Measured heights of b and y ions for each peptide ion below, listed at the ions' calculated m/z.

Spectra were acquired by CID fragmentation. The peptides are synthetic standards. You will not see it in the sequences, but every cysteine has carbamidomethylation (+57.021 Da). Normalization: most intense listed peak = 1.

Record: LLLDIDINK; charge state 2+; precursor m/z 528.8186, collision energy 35
227.175	0.290 <b2>
261.156	0.040 <y2>
340.259	0.050 <b3>
374.240	0.030 <y3>
415.735	0.050 <y7²⁺>
455.286	0.070 <b4>
472.277	0.040 <y8²⁺>
489.267	0.090 <y4>
568.370	0.050 <b5>
602.351	0.090 <y5>
683.397	0.040 <b6>
717.378	0.290 <y6>
796.482	0.030 <b7>
830.462	1.000 <y7>
910.524	0.020 <b8>
943.546	0.030 <y8>

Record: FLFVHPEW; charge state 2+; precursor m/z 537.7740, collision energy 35
205.097	0.330 <y1>
261.160	0.410 <b2>
322.681	0.040 <b5²⁺>
334.140	0.080 <y2>
371.208	0.020 <b6²⁺>
408.228	0.140 <b3>
431.193	0.160 <y3>
435.729	0.230 <b7²⁺>
464.240	0.070 <y7²⁺>
507.297	0.120 <b4>
568.251	0.090 <y4>
644.355	0.090 <b5>
667.320	0.130 <y5>
741.408	0.040 <b6>
814.388	1.000 <y6>
870.451	0.290 <b7>
927.472	0.090 <y7>

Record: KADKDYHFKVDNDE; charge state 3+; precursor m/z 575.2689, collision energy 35
200.139	0.011 <b2>
263.087	0.114 <y2>
315.166	0.080 <b3>
360.164	0.034 <y6²⁺>
377.130	0.057 <y3>
429.709	0.193 <b7²⁺>
443.261	0.080 <b4>
492.157	0.114 <y4>
502.228	0.375 <y8²⁺>
503.243	0.216 <b8²⁺>
558.288	1.000 <b5>
567.291	0.171 <b9²⁺>
583.759	0.443 <y9²⁺>
591.226	0.034 <y5>
616.825	0.068 <b10²⁺>
641.273	0.045 <y10²⁺>
674.338	0.250 <b11²⁺>
705.320	0.227 <y11²⁺>
719.321	0.182 <y6>
721.352	0.080 <b6>
731.360	0.307 <b12²⁺>
762.834	0.239 <y12²⁺>
788.873	0.739 <b13²⁺>
798.352	0.841 <y13²⁺>
858.410	0.023 <b7>
866.389	0.409 <y7>
1003.448	0.023 <y8>
1005.479	0.034 <b8>

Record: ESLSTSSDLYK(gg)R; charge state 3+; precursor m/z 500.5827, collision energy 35
175.119	0.010 <y1>
209.132	0.020 <y2²⁺>
290.664	0.070 <y3²⁺>
347.206	0.090 <y4²⁺>
404.719	0.050 <y5²⁺>
417.257	0.050 <y2>
448.235	0.100 <y6²⁺>
491.751	0.460 <y7²⁺>
542.275	0.830 <y8²⁺>
580.320	0.060 <y3>
585.791	1.000 <y9²⁺>
642.333	0.090 <y10²⁺>
693.404	0.020 <y4>
807.337	0.010 <b8>
808.431	0.010 <y5>

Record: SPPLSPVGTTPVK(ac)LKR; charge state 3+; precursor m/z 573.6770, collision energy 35
185.092	0.030 <b2>
395.229	0.020 <b4>
482.261	0.020 <b5>
619.385	0.090 <y11²⁺>
662.901	0.080 <y12²⁺>
719.443	0.060 <y13²⁺>
767.969	1.000 <y14²⁺>
782.525	0.010 <y6>

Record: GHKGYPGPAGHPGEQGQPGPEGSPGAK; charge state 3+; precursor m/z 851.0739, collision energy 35
323.183	0.030 <b3>
372.224	0.090 <y4>
380.204	0.020 <b4>
512.757	0.020 <y11²⁺>
516.278	0.080 <y6>
530.260	0.020 <b11²⁺>
543.267	0.250 <b5>
578.786	0.010 <b12²⁺>
640.320	0.020 <b6>
645.320	0.020 <y7>
671.818	0.040 <b14²⁺>
697.342	0.010 <b7>
735.847	0.080 <b15²⁺>
742.373	0.050 <y8>
746.855	0.510 <y16²⁺>
764.358	0.020 <b16²⁺>
794.394	0.030 <b8>
799.394	0.030 <y9>
815.384	0.110 <y17²⁺>
828.387	0.240 <b17²⁺>
865.432	0.050 <b9>
876.914	0.010 <b18²⁺>
879.414	0.020 <y19²⁺>
896.447	0.410 <y10>
905.424	0.040 <b19²⁺>
922.453	0.020 <b10>
927.940	0.030 <y20²⁺>
956.451	0.030 <y21²⁺>
1004.977	1.000 <y22²⁺>
1018.472	0.090 <b21²⁺>
1024.506	0.030 <y11>
1059.512	0.240 <b11>
1081.527	0.100 <y12>
1086.509	0.040 <y23²⁺>
1090.499	0.110 <b23²⁺>
1115.020	0.530 <y24²⁺>
1179.067	0.190 <y25²⁺>
1203.055	0.040 <b26²⁺>
1209.586	0.020 <y13>
1492.703	0.070 <y16>

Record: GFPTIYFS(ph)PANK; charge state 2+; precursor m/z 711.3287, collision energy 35
261.156	0.020 <y2>
302.150	0.010 <b3>
372.160	0.010 <y6²⁺>
403.198	0.030 <b4>
429.246	0.080 <y4>
453.691	0.020 <y7²⁺>
510.234	0.020 <y8²⁺>
516.282	0.150 <b5>
560.757	0.220 <y9²⁺>
596.244	0.120 <y5>
609.284	0.950 <y10²⁺>
679.345	0.330 <b6>
682.818	1.000 <y11²⁺>
743.312	0.090 <y6>
826.413	0.090 <b7>
906.376	0.300 <y7>
993.412	0.020 <b8>
1019.460	0.040 <y8>
1120.507	0.010 <y9>
1161.502	0.020 <b10>
1217.560	0.030 <y10>
1275.545	0.020 <b11>

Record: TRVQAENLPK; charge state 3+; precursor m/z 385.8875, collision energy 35
129.582	0.077 <b2²⁺>
147.113	0.077 <y1>
236.150	0.038 <y4²⁺>
243.145	0.461 <b4²⁺>
244.166	0.461 <y2>
258.156	0.346 <b2>
278.664	0.385 <b5²⁺>
300.671	0.115 <y5²⁺>
336.190	0.154 <y6²⁺>
343.185	0.692 <b6²⁺>
357.250	0.385 <y3>
400.219	0.192 <y7²⁺>
449.753	0.654 <y8²⁺>
456.749	0.385 <b8²⁺>
471.293	1.000 <y4>
485.283	0.308 <b4>
505.275	0.038 <b9²⁺>
527.804	0.077 <y9²⁺>
556.320	0.192 <b5>
600.335	0.385 <y5>
671.372	0.539 <y6>
685.363	0.038 <b6>
799.431	0.038 <y7>

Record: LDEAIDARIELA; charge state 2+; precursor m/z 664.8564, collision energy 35
203.139	0.040 <y2>
332.182	0.020 <y3>
358.161	0.010 <b3>
429.198	0.020 <b4>
442.727	0.010 <b8²⁺>
445.266	0.040 <y4>
499.269	0.030 <b9²⁺>
542.282	0.060 <b5>
563.791	0.340 <b10²⁺>
601.367	0.080 <y5>
608.314	0.040 <y11²⁺>
620.333	1.000 <b11²⁺>
657.309	0.030 <b6>
672.404	0.060 <y6>
728.346	0.040 <b7>
787.431	0.100 <y7>
884.447	0.110 <b8>
900.515	0.010 <y8>
997.531	0.100 <b9>
1126.574	0.340 <b10>

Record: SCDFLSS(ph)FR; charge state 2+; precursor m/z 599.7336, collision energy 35
175.119	0.120 <y1>
248.070	0.340 <b2>
288.613	0.060 <y4²⁺>
322.187	0.250 <y2>
345.155	0.050 <y5²⁺>
363.097	0.340 <b3>
418.689	0.030 <y6²⁺>
476.202	0.090 <y7²⁺>
489.186	0.360 <y3>
510.165	0.450 <b4>
556.218	0.350 <y8²⁺>
576.218	1.000 <y4>
623.249	0.610 <b5>
689.302	0.560 <y5>
710.281	0.190 <b6>
836.370	0.380 <y6>
877.280	0.010 <b7>
951.397	0.660 <y7>
1024.348	0.040 <b8>

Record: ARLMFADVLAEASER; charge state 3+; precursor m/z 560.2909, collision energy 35
175.119	0.030 <y1>
296.140	0.020 <y5²⁺>
304.162	0.140 <y2>
331.659	0.090 <y6²⁺>
388.201	0.170 <y7²⁺>
391.194	0.440 <y3>
403.205	0.030 <b7²⁺>
437.735	0.030 <y8²⁺>
452.739	0.550 <b8²⁺>
462.231	0.460 <y4>
472.270	0.010 <b4>
495.249	0.230 <y9²⁺>
509.281	1.000 <b9²⁺>
530.767	0.080 <y10²⁺>
544.800	0.300 <b10²⁺>
591.273	0.670 <y5>
609.321	0.360 <b11²⁺>
619.338	0.020 <b5>
644.840	0.470 <b12²⁺>
662.310	0.840 <y6>
688.356	0.230 <b13²⁺>
690.376	0.030 <b6>
752.877	0.150 <b14²⁺>
775.394	0.230 <y7>
805.403	0.090 <b7>
874.463	0.010 <y8>
904.471	0.360 <b8>
989.490	0.010 <y9>
1017.555	0.080 <b9>
1088.592	0.030 <b10>